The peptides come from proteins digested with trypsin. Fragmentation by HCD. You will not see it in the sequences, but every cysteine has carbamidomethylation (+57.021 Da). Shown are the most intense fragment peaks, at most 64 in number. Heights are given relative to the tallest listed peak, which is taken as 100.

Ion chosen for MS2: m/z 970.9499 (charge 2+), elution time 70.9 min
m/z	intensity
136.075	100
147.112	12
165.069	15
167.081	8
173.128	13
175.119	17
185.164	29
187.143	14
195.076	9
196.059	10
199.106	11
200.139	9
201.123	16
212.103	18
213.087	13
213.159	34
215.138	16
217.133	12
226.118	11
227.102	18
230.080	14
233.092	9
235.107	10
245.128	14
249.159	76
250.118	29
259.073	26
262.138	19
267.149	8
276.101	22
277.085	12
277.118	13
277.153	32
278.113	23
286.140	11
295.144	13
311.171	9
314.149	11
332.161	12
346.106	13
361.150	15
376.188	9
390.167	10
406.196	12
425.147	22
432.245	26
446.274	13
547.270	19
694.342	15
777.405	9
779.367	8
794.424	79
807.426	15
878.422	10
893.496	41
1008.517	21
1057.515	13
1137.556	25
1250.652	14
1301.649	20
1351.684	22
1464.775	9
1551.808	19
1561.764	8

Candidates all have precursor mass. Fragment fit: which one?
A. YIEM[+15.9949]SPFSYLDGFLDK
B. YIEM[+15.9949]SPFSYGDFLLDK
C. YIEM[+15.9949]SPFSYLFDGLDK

C. Tally of matched b and y ions: 8 for A, 7 for B and 10 for C.

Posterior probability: 99%
Fragment annotation: 136.075 [imm. Y], 249.159 [a2], 277.153 [b2], 432.245 [y4], 1301.649 [y11], 262.138 [y2], 547.270 [y5], 807.426 [y7], 694.342 [y6], 1057.515 [y9], 406.196 [b3], 332.161 [int. SPF], 147.112 [y1], 286.140 [int. DGL], 314.149 [int. SPF-18], 390.167 [int. IEM[+15.9949]], 376.188 [int. LFD]